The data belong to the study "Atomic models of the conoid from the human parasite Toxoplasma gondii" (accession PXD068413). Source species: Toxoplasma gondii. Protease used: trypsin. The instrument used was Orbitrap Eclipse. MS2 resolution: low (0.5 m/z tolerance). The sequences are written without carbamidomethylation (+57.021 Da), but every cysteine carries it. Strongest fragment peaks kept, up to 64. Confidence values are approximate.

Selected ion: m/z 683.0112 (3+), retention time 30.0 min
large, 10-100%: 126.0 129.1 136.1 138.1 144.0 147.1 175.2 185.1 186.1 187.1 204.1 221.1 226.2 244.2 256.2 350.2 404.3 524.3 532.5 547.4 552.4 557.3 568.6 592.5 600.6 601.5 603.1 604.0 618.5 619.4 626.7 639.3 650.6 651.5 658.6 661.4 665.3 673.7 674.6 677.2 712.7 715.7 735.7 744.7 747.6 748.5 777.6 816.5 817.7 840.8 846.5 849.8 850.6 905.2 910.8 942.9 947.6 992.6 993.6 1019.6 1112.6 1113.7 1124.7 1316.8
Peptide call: YGEPIHAQGM[Oxidation]TVETLKEK [0.99]
Elemental formula: C89H143N23O30S
Calculated mass: 2046.0092 Da
Error: +1.3 ppm
Share of listed intensity explained: 38%
Backbone bonds with an ion: 10 of 17
Protein match: Acyltransferase domain-containing protein (TGME49_240860, A0A125YWP9)
Species: Toxoplasma gondii
Observed mass: 2046.012 Da
Fragment assignments: 129.1 [y1-H2O], 136.1 [imm. Y], 147.1 [y1], 221.1 [b2], 350.2 [b3], 404.3 [y3], 592.5 [b11-H2O++], 618.5 [y5], 677.2 [p-H2O+++], 715.7 [b13++], 744.7 [y13++], 747.6 [y6], 748.5 [y6 iso1], 846.5 [y7], 849.8 [y15++], 905.2 [y16-H2O++], 942.9 [y17++], 947.6 [y8]